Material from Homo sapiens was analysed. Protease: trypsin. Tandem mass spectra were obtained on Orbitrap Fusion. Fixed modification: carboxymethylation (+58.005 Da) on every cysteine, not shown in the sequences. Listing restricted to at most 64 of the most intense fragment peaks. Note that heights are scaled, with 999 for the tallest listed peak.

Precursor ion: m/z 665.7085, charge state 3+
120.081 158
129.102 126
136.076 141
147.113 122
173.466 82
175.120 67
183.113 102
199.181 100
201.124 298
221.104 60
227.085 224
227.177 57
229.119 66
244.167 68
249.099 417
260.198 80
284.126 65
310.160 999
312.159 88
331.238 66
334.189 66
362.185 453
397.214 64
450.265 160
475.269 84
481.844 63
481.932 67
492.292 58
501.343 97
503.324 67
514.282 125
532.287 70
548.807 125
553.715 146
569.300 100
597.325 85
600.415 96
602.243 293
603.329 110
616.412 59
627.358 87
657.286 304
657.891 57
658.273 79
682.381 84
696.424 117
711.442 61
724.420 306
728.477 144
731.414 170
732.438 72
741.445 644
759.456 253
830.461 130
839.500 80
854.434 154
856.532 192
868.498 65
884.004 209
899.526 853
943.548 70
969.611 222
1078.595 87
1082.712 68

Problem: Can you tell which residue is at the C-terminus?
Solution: Lysine (K).

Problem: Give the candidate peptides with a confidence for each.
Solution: EVFRPLK(+226.08)PADLTALAK
Posterior probability: 0.90

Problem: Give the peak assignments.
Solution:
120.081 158 F immonium
129.102 126 y1-H2O
136.076 141 ?
147.113 122 y1
173.466 82 ?
175.120 67 ?
183.113 102 ?
199.181 100 ?
201.124 298 a2
221.104 60 ?
227.085 224 ?
227.177 57 ?
229.119 66 b2
244.167 68 ?
249.099 417 ?
260.198 80 ?
284.126 65 internal-PAD
310.160 999 ?
312.159 88 ?
331.238 66 y3
334.189 66 ?
362.185 453 ?
397.214 64 internal-PADL
450.265 160 y9++
475.269 84 ?
481.844 63 ?
481.932 67 ?
492.292 58 ?
501.343 97 ?
503.324 67 y5
514.282 125 b4-H2O
532.287 70 b4
548.807 125 b7++
553.715 146 ?
569.300 100 internal-PADLTA
597.325 85 b8++
600.415 96 ?
602.243 293 ?
603.329 110 ?
616.412 59 y6
627.358 87 y10++
657.286 304 ?
657.891 57 ?
658.273 79 ?
682.381 84 ?
696.424 117 ?
711.442 61 ?
724.420 306 b6-H2O
728.477 144 ?
731.414 170 ?
732.438 72 ?
741.445 644 ?
759.456 253 ?
830.461 130 ?
839.500 80 ?
854.434 154 ?
856.532 192 ?
868.498 65 ?
884.004 209 y14++
899.526 853 y9
943.548 70 ?
969.611 222 ?
1078.595 87 b7-H2O
1082.712 68 ?

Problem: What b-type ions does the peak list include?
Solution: b2, b4, b7 and b8.

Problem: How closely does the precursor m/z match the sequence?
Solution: That is an error of +0.7 ppm, since the calculated m/z is 665.7080.

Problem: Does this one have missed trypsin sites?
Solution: Missed sites: 0.

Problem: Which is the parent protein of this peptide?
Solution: Mitogen-activated protein kinase kinase kinase kinase 4 (MAP4K4, O95819), residues 732 to 747.